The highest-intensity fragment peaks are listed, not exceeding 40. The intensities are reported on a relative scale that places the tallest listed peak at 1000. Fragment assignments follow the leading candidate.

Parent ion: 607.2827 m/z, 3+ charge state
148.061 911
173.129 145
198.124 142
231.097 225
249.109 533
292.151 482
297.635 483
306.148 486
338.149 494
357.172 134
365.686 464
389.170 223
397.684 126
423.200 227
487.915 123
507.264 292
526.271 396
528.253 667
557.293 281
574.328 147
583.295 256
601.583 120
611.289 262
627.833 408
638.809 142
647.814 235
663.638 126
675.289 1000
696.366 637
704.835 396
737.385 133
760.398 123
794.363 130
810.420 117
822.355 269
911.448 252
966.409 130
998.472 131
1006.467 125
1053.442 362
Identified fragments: y1 = 148.061; y2 = 249.109; y8 = 911.448; y9 = 998.472; b5 = 528.253; b6 = 675.289; b6^2 = 338.149; b7 = 822.355; b9 = 966.409; b10 = 1053.442; b12^2 = 647.814; b13^2 = 704.835; y2-18 = 231.097; b6-64 = 611.289; b12-18^2 = 638.809; a7 = 794.363
Best hit: AARDNM(+15.99)FSGSKINYTE, 99%
Modified residues: oxidation on M6
Elemental formula: C76H118N22O28S
Mass error: +3.1 ppm
Precursor neutral mass: 1818.826 Da
Order not shown by the fragments: A1-N5, K11-I12

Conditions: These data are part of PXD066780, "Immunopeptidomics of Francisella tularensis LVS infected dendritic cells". A protease was not used on the sample before the peptides were measured. Mass spectrometer: Q Exactive.